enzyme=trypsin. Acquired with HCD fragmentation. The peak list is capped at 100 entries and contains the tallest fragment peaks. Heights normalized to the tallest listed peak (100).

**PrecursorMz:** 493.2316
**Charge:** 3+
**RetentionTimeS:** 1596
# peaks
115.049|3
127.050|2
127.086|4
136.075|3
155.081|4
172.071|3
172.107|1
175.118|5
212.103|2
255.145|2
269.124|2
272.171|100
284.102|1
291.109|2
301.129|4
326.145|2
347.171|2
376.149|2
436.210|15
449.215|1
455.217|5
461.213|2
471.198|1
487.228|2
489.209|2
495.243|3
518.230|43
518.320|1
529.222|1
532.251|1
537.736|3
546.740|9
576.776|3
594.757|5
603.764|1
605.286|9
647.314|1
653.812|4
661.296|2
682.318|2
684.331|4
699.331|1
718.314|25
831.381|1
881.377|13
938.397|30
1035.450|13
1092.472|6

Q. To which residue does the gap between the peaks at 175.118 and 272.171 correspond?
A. The two peaks differ by 97.053; this matches proline (P), residue mass 97.053.

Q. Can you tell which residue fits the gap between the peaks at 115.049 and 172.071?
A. They sit 57.022 apart, and that matches glycine (G) (residue mass 57.021).

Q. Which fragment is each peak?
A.
ion	m/z
y(1) +R	175.118
y(2) +P	272.171
y(5) +PYD	647.314
y(8)++ +GER	495.243
y(9)++ +Y	576.776
y(10)++ +G	605.286
y(11)++ +P	653.812
y(11)+++	436.210
y(12)++ +G	682.318
y(12)+++	455.217
b(2) +GG	115.049
b(3) +G	172.071
b(4) +P	269.124
b(5) +G	326.145
b(6) +Y	489.209
b(9) +GER	831.381
b(12)++ +PYD	603.764
y(2)-NH3	255.145
y(4)-H2O	532.251
b(6)-H2O	471.198
b(11)-NH3++	537.736
b(12)-H2O++	594.757
a(6)	461.213
p-H2O+++	487.228
internal-GP-CO	127.086
internal-GP	155.081
internal-GGP	212.103
internal-PYD	376.149
Imm-Y	136.075

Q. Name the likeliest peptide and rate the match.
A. GGGPGYGERPYDPR
ID confidence: 99%